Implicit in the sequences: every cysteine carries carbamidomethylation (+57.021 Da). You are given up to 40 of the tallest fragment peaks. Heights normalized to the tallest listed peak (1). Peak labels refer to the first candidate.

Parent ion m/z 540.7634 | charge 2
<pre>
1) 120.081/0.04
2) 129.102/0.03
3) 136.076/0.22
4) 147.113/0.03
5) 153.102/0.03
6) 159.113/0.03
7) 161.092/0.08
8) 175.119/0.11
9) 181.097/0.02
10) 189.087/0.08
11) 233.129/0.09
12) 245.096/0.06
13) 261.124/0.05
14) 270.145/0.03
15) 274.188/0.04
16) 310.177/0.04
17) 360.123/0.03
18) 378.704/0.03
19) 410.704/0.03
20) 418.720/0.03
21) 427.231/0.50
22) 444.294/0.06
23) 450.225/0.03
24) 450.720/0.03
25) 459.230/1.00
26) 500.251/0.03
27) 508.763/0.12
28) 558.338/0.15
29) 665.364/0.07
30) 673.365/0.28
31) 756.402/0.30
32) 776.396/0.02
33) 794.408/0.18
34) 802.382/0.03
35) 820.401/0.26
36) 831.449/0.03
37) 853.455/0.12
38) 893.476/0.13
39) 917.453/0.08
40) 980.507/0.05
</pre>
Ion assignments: 175.119 = y1 +R | 274.188 = y2 +V | 444.294 = y4 +GI | 558.338 = y5 +N | 673.365 = y6 +D | 820.401 = y7 +M[+15.9949] | 410.704 = y7++ | 917.453 = y8 +P | 459.230 = y8++ | 261.124 = b2 +YP | 756.402 = y7-CH4SO | 378.704 = y7-CH4SO++ | 853.455 = y8-CH4SO | 427.231 = y8-CH4SO++ | 450.225 = y8-H2O++ | 450.720 = y8-NH3++ | 233.129 = a2 | 508.763 = precursor-CH4SO++ | 245.096 = internal PM[+15.9949] | 360.123 = internal PM[+15.9949]D | 136.076 = Y immonium
Potential peptides:
1. YPM[+15.9949]DNGIVR: 0.99
PTMs: oxidation on M3
Molecular formula: C46H73N13O15S
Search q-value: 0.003
Termini: one end was not made by the enzyme

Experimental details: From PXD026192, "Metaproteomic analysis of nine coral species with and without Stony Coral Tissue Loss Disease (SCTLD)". Digestion protease: trypsin. MS used: Orbitrap Fusion Lumos.